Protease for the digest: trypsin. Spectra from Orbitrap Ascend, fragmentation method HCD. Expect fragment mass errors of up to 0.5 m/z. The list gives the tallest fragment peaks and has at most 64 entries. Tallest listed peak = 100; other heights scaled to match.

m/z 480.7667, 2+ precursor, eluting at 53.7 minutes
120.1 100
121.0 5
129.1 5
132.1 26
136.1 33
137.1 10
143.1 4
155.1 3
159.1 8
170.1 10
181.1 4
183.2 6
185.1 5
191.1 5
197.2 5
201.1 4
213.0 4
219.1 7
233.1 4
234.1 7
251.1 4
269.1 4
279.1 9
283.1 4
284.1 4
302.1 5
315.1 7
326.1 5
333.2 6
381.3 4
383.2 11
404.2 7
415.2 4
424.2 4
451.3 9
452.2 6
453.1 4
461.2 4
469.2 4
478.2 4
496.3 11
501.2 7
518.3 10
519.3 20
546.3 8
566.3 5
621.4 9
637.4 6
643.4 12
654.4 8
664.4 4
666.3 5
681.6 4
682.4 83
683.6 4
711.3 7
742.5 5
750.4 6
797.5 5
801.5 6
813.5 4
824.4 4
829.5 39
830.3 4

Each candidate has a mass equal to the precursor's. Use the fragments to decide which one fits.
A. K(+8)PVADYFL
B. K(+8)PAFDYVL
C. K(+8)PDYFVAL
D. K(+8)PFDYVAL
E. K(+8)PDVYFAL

A

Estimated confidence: 99%
Peak annotations: 132.1 -> y1 +L | 279.1 -> y2 +F | 824.4 -> y7 | 234.1 -> b2 +K(+8)P | 333.2 -> b3 +V | 404.2 -> b4 +A | 519.3 -> b5 +D | 682.4 -> b6 +Y | 829.5 -> b7 +F | 424.2 -> y3-H2O | 315.1 -> b3-H2O | 501.2 -> b5-H2O | 664.4 -> b6-H2O | 654.4 -> a6 | 120.1 -> Imm-F | 136.1 -> Imm-Y | 683.6 -> b6 iso1 | 830.3 -> b7 iso1